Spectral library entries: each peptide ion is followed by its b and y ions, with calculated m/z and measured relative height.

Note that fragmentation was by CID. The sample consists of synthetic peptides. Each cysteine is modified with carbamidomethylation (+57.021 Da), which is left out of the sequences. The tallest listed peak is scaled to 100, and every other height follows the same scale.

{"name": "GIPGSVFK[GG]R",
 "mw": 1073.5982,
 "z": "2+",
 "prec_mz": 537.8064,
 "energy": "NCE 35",
 "mz_array": [452.7536, 509.2956, 564.3253, 904.4999],
 "intensity_array": [100, 3, 2, 2],
 "assignment": ["y7++", "y8++", "y3", "y7"]}

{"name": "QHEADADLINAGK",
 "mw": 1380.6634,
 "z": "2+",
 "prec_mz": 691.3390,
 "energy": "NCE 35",
 "mz_array": [389.2143, 615.3824, 627.3097, 730.4094, 801.4465, 916.4734, 987.5106, 1116.5531],
 "intensity_array": [67, 67, 33, 33, 67, 67, 67, 100],
 "assignment": ["y4", "y6", "y12++", "y7", "y8", "y9", "y10", "y11"]}

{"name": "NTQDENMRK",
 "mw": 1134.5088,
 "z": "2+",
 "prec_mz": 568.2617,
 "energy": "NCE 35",
 "mz_array": [216.0979, 303.2139, 344.1565, 434.2544, 459.1834, 460.7164, 495.2089, 511.2402, 548.2973, 588.2260, 677.3399, 702.2689, 792.3669, 920.4254, 989.4105],
 "intensity_array": [5, 10, 20, 65, 20, 35, 20, 100, 50, 5, 85, 10, 100, 40, 35],
 "assignment": ["b2", "y2", "b3", "y3", "b4", "y7++", "b8++", "y8++", "y4", "b5", "y5", "b6", "y6", "y7", "b8"]}

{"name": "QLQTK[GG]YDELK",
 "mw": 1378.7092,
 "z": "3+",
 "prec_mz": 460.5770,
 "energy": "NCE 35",
 "mz_array": [147.1128, 242.1499, 252.6368, 260.1969, 334.1685, 357.2007, 370.2085, 389.2395, 438.7323, 471.2562, 496.2458, 504.2664, 505.7613, 560.7671, 569.7906, 617.3091, 626.3326, 667.3297, 713.3940, 909.4677],
 "intensity_array": [9, 7, 1, 40, 12, 7, 3, 12, 9, 7, 5, 53, 61, 10, 7, 5, 5, 100, 1, 3],
 "assignment": ["y1", "b2", "y4++", "y2", "y5++", "b5++", "b3", "y3", "b6++", "b4", "b7++", "y4", "y7++", "b8++", "y8++", "b9++", "y9++", "y5", "b5", "y6"]}

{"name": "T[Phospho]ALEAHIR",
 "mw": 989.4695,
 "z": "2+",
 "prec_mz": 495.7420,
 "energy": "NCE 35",
 "mz_array": [175.1190, 253.0584, 288.2030, 313.1745, 352.1442, 366.1425, 369.7165, 405.2350, 425.2619, 566.2222, 625.3416, 703.2811, 738.4257, 809.4628, 816.3652],
 "intensity_array": [23, 8, 20, 4, 3, 32, 36, 45, 34, 4, 100, 5, 17, 6, 7],
 "assignment": ["y1", "b2", "y2", "y5++", "b6++", "b3", "y6++", "y7++", "y3", "b5", "y5", "b6", "y6", "y7", "b7"]}

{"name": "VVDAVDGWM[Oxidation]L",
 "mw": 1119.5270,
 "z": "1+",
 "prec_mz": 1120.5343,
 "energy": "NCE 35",
 "mz_array": [385.2082, 465.2166, 484.2766, 522.2381, 599.3035, 637.2650, 656.3250, 736.3334, 807.3705, 842.4043, 922.3975, 989.4397],
 "intensity_array": [7, 6, 6, 7, 13, 37, 8, 11, 11, 100, 20, 89],
 "assignment": ["b4", "y3", "b5", "y4", "b6", "y5", "b7", "y6", "y7", "b8", "y8", "b9"]}

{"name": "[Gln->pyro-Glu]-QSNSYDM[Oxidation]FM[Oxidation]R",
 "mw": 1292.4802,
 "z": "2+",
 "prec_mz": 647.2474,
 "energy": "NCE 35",
 "mz_array": [313.1143, 322.1544, 400.1463, 447.6779, 469.2228, 491.1939, 548.2153, 563.2096, 591.7313, 616.2582, 678.2366, 731.2851, 825.2720, 894.3484, 972.3404, 981.3805, 1119.3757],
 "intensity_array": [9, 8, 18, 1, 24, 13, 18, 11, 9, 32, 8, 100, 13, 28, 8, 11, 19],
 "assignment": ["b3", "y2", "b4", "y6++", "y3", "y7++", "y8++", "b5", "y9++", "y4", "b6", "y5", "b7", "y6", "b8", "y7", "b9"]}

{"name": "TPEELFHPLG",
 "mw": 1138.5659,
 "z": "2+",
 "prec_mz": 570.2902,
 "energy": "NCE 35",
 "mz_array": [189.1234, 199.1077, 285.6554, 286.1761, 328.1503, 342.1974, 406.7187, 423.2350, 427.7058, 457.1929, 471.2400, 476.2322, 519.7664, 532.7742, 683.3875, 717.3454, 812.4301, 854.4043, 941.4727, 1038.5255],
 "intensity_array": [3, 9, 13, 58, 7, 6, 4, 16, 12, 16, 5, 14, 100, 67, 25, 12, 22, 60, 29, 3],
 "assignment": ["y2", "b2", "y5++", "y3", "b3", "y6++", "y7++", "y4", "b7++", "b4", "y8++", "b8++", "y9++", "b9++", "y6", "b6", "y7", "b7", "y8", "y9"]}

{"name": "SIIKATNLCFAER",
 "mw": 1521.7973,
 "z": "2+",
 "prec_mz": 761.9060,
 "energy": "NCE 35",
 "mz_array": [304.1616, 314.2074, 375.1987, 398.1945, 442.3024, 501.2761, 513.3395, 522.2671, 541.2584, 605.3058, 614.3872, 661.8479, 682.2977, 718.3900, 728.4301, 795.3818, 841.5142, 909.4247, 1001.5448, 1010.4724, 1081.5095, 1148.6133, 1209.6045, 1219.6504, 1322.6885, 1348.6930],
 "intensity_array": [2, 5, 4, 1, 3, 2, 17, 9, 2, 57, 9, 67, 25, 6, 11, 15, 5, 22, 2, 69, 100, 4, 20, 2, 4, 6],
 "assignment": ["y2", "b3", "y3", "y6++", "b4", "b9++", "b5", "y4", "y9++", "y10++", "b6", "y11++", "y5", "y12++", "b7", "y6", "b8", "y7", "b9", "y8", "y9", "b10", "y10", "b11", "y11", "b12"]}

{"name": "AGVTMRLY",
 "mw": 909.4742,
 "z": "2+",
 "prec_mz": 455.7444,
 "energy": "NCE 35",
 "mz_array": [182.0812, 228.1343, 295.1652, 329.1819, 342.1809, 365.2074, 391.7151, 420.2258, 451.2664, 582.3068, 616.3235, 683.3545, 729.4076, 782.4229, 839.4444],
 "intensity_array": [21, 20, 9, 16, 5, 7, 38, 3, 9, 42, 12, 100, 38, 7, 4],
 "assignment": ["y1", "b3", "y2", "b4", "y5++", "b7++", "y6++", "y7++", "y3", "y4", "b6", "y5", "b7", "y6", "y7"]}

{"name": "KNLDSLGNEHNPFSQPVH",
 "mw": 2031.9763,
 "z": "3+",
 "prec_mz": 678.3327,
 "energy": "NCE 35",
 "mz_array": [243.1452, 255.1452, 352.1979, 356.2292, 406.2085, 463.2299, 471.2562, 480.2565, 531.7594, 554.7727, 558.2882, 567.2885, 596.2807, 611.7942, 653.3022, 660.3206, 671.3723, 681.8129, 714.3569, 728.3937, 733.8548, 738.3549, 777.3708, 781.8710, 811.4097, 839.3844, 841.4001, 842.4366, 889.9265, 895.9265, 925.4526, 939.4607, 952.9479, 971.4792, 1062.5116, 1108.5382, 1222.5811, 1362.6185, 1553.7343],
 "intensity_array": [2, 1, 22, 2, 5, 6, 13, 3, 13, 22, 4, 9, 2, 80, 3, 9, 2, 1, 5, 6, 12, 4, 9, 33, 98, 21, 48, 6, 9, 27, 30, 77, 100, 10, 3, 5, 6, 1, 3],
 "assignment": ["b2", "y2", "y3", "b3", "y7++", "y8++", "b4", "y4", "y9++", "b10++", "b5", "y5", "y10++", "b11++", "y11++", "b12++", "b6", "y12++", "y6", "b7", "b13++", "y13++", "b14++", "y14++", "y7", "y15++", "b15++", "b8", "b16++", "y16++", "y8", "b17++", "y17++", "b9", "y9", "b10", "b11", "y12", "b14"]}

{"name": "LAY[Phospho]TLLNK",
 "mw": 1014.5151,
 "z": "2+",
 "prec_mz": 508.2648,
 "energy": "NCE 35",
 "mz_array": [147.1128, 185.1284, 244.1656, 261.1557, 374.2398, 416.2042, 428.1581, 451.7228, 487.3239, 529.2058, 588.3715, 642.2899, 755.3739, 831.4012, 869.4169, 902.4383],
 "intensity_array": [1, 15, 5, 19, 21, 1, 38, 22, 10, 7, 20, 14, 15, 100, 5, 32],
 "assignment": ["y1", "b2", "y4++", "y2", "y3", "y6++", "b3", "y7++", "y4", "b4", "y5", "b5", "b6", "y6", "b7", "y7"]}

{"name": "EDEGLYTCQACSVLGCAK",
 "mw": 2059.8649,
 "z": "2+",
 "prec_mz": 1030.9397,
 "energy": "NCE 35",
 "mz_array": [378.1806, 435.2020, 544.2249, 547.2601, 548.2861, 647.3545, 677.7993, 707.2883, 734.3865, 759.3309, 808.3359, 815.8729, 844.3837, 894.4172, 908.9050, 965.4543, 966.4185, 968.3666, 1093.5128, 1096.4252, 1167.4623, 1253.5436, 1327.4929, 1354.5912, 1414.5249, 1513.5934, 1517.6545, 1626.6775, 1630.7386, 1683.6989, 1687.7600, 1843.7295, 1914.7666],
 "intensity_array": [8, 31, 5, 6, 37, 13, 3, 19, 28, 5, 9, 2, 10, 59, 22, 49, 21, 12, 29, 11, 17, 62, 12, 100, 2, 9, 64, 21, 2, 2, 4, 6, 3],
 "assignment": ["y3", "y4", "b5", "y10++", "y5", "y6", "y12++", "b6", "y7", "y13++", "b7", "y14++", "y15++", "y8", "y16++", "y9", "y17++", "b8", "y10", "b9", "b10", "y11", "b11", "y12", "b12", "b13", "y13", "b14", "y14", "b15", "y15", "b16", "b17"]}

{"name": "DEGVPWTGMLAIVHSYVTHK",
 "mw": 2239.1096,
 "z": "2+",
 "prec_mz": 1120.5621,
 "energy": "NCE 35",
 "mz_array": [385.2194, 484.2878, 647.3511, 734.3832, 778.9163, 785.3464, 842.3679, 871.4421, 920.4824, 970.0165, 970.5105, 973.4084, 998.5273, 1047.5093, 1063.0486, 1083.5946, 1086.4924, 1154.6317, 1157.5295, 1267.7157, 1270.6136, 1369.6820, 1398.7562, 1455.7777, 1506.7410, 1556.8253, 1593.7729, 1742.9047, 1839.9574, 1855.9048, 1939.0259, 1956.9524],
 "intensity_array": [3, 1, 2, 6, 3, 1, 1, 15, 100, 4, 16, 2, 13, 5, 20, 9, 2, 9, 2, 6, 4, 2, 2, 12, 3, 6, 1, 1, 13, 3, 1, 1],
 "assignment": ["y3", "y4", "y5", "y6", "y14++", "b7", "b8", "y7", "y16++", "y17++", "y8", "b9", "y18++", "b19++", "y19++", "y9", "b10", "y10", "b11", "y11", "b12", "b13", "y12", "y13", "b14", "y14", "b15", "y15", "y16", "b17", "y17", "b18"]}